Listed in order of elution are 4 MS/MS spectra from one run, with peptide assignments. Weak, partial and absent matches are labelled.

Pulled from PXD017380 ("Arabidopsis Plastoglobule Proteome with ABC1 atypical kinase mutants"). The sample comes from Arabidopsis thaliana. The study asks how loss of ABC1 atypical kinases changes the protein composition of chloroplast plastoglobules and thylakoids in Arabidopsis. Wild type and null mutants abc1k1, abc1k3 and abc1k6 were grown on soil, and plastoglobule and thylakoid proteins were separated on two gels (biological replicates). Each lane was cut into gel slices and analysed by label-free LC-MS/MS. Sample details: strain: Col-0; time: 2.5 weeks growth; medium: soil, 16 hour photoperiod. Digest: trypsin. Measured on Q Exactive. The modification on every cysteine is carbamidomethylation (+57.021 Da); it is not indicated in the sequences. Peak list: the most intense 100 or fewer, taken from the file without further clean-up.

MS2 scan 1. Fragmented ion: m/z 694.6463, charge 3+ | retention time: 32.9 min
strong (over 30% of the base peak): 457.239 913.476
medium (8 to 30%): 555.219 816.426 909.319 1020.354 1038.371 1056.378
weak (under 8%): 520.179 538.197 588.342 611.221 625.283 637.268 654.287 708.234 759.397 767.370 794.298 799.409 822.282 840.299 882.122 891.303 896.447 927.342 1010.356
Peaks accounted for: 588.342 = y5 | 759.397 = y7 +GN | 816.426 = y8 +G | 913.476 = y9 +P | 457.239 = y9++ | 611.221 = b6 | 840.299 = b8 +DN | 927.342 = b9 +S | 1056.378 = b10 +E | 799.409 = y8-NH3 | 896.447 = y9-NH3 | 708.234 = b7-H2O | 822.282 = b8-H2O | 909.319 = b9-H2O | 1038.371 = b10-H2O | 555.219 = internal PGGNND
Suggested sequence: EAASVEDNSELPGGNNDVLK + an aluminium ion in place of three protons (+23.958 Da) (site open) (confidence 40%)

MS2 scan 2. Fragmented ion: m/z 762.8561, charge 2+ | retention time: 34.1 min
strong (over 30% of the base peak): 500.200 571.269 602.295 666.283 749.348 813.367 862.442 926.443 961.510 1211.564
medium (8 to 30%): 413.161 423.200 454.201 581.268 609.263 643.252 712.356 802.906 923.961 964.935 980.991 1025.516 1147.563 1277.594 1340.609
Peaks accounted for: 423.200 = y3 +TM[Oxidation]R | 609.263 = y5 +GE | 666.283 = y6 +G | 813.367 = y7 +F | 926.443 = y8 +I | 1025.516 = y9 +V | 1211.564 = y11 +GE | 1340.609 = y12 +T[Formyl] | 500.200 = b5 | 712.356 = b7 +VI | 862.442 = y8-CH4SO | 961.510 = y9-CH4SO | 581.268 = b6-H2O
Suggested sequence: SPT[Formyl]GEVIFGGETM[Oxidation]R (confidence 55%); alternatively [Formyl]-SPTGEVIFGGETM[Oxidation]R (confidence 25%); alternatively S[Formyl]PTGEVIFGGETM[Oxidation]R (confidence 5%)

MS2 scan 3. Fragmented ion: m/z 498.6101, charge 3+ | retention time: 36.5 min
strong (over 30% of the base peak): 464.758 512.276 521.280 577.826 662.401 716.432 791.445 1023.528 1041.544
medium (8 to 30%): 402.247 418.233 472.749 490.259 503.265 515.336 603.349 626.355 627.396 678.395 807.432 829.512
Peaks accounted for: 402.247 = y3 +LNR | 515.336 = y4 +I | 662.401 = y5 +F | 791.445 = y6 +E | 464.758 = y7++ +H | 1041.544 = y8 +P[Oxidation] | 521.280 = y8++ | 577.826 = y9++ +L | 626.355 = y10++ +P | 490.259 = b8++ | 1023.528 = y8-H2O | 512.276 = y8-H2O++
Suggested sequence: EIPLP[Oxidation]HEFILNR (confidence 45%); alternatively EIPLPH[Oxidation]EFILNR (confidence 30%)

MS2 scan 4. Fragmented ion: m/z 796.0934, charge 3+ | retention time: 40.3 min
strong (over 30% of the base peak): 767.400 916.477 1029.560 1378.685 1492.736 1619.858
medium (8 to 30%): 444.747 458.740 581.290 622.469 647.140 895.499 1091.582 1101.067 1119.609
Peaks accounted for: 767.400 = y8 | 895.499 = y9 +K | 916.477 = b8 | 458.740 = b8++ | 1029.560 = b9 +I | 1378.685 = b12 +YAD | 1619.858 = b14 +LK | 1119.609 = y21-NH3++ | 1091.582 = b20-H2O++
Suggested sequence: MRPLSPYAIYADLKPPTSPTPA (confidence 60%)